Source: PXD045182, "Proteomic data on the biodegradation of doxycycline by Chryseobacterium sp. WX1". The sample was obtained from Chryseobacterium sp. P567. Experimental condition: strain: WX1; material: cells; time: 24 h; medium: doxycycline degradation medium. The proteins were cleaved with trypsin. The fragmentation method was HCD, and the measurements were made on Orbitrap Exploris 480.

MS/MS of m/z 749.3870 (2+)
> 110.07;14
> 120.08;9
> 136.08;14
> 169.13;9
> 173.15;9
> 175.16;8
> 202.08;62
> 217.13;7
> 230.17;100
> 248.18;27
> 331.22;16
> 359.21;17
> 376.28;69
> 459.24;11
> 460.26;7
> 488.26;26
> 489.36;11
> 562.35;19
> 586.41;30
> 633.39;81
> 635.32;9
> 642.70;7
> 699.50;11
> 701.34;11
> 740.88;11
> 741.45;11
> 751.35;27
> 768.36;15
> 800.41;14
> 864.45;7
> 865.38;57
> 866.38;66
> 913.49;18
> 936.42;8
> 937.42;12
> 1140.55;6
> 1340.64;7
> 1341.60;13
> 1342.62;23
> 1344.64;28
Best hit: (tmt)-EEFDN(deam)AWK(tmt)
Match confidence: firm
Modified residues: a TMT 6/10/11-plex tag on the N-terminus, deamidation on N5 and a TMT 6/10/11-plex tag on K8
Precursor error: +2.8 ppm
Bonds covered: 6 of 7
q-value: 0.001
Protein match: Phosphoserine aminotransferase (serC, A0A0N0ZVB0)
Order taken from the database: D4-N5
Peak labels: intact tag (230.17) | y3 (633.39) | y1 (376.28) | b5 (865.38) | b2 (488.26) | y2 (562.35) | b1 (359.21) | a1 (331.22) | parent-NH3++ (740.88) | immonium F (120.08) | b3 (635.32) | b6 (936.42) | a2 (460.26)